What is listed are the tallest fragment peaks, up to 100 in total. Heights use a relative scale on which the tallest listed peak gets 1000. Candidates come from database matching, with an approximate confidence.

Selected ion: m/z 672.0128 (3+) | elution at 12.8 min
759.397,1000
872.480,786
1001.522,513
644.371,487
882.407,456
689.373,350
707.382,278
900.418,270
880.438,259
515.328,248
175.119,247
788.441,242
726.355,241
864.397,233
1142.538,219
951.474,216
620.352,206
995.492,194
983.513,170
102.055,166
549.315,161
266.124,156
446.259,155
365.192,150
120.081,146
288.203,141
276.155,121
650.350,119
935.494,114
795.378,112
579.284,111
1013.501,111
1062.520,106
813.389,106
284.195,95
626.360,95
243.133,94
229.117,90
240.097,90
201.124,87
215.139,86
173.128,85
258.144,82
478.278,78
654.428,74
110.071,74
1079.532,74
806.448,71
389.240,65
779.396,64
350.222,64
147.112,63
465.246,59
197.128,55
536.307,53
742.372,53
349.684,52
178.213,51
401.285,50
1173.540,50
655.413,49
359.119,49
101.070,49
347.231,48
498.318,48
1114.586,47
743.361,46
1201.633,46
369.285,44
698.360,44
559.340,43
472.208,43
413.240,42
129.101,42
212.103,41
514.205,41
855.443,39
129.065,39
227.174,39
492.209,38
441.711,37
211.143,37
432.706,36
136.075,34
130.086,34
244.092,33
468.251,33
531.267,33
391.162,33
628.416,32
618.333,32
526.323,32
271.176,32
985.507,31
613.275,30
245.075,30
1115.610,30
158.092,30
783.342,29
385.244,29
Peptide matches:
  IVHDNFSSLELDENLLR	0.99
Modified residues: none; Molecular formula: C88H140N24O30; Theoretical neutral mass: 2013.0167 Da; Error: -0.1 ppm; Matched intensity: 58%; Bond coverage: 13 of 16; Neutral mass: 2013.017 Da
What each peak is: 102.06: immonium E; 110.07: immonium H; 120.08: immonium F; 158.09: y(1)-NH3; 173.13: int(SL-CO); 175.12: y(1); 201.12: int(SL); 215.14: int(LE-CO); 227.17: int(LL); 229.12: int(LD); 243.13: int(LE); 244.09: int(EN); 245.08: int(DE); 271.18: y(2)-NH3; 288.20: y(2); 359.12: int(DEN); 401.29: y(3); 441.71: b(8)-H2O++; 465.25: b(4); 514.21: int(HDNF); 515.33: y(4); 579.28: b(5); 626.36: y(5)-H2O; 644.37: y(5); 698.36: a(6); 726.36: b(6); 742.37: y(6)-NH3; 759.40: y(6); 795.38: b(7)-H2O; 813.39: b(7); 872.48: y(7); 882.41: b(8)-H2O; 900.42: b(8); 983.51: y(8)-H2O; 985.51: a(9); 995.49: b(9)-H2O; 1001.52: y(8); 1013.50: b(9); 1142.54: b(10); 1201.63: y(10)

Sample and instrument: Cell line proteomes, deep-scale with peptide fractionation; LC-MS/MS on an Orbitrap Fusion Lumos; reanalysed with MaxQuant. Protein digestion was performed with trypsin. Analysis was carried out on Orbitrap Fusion Lumos.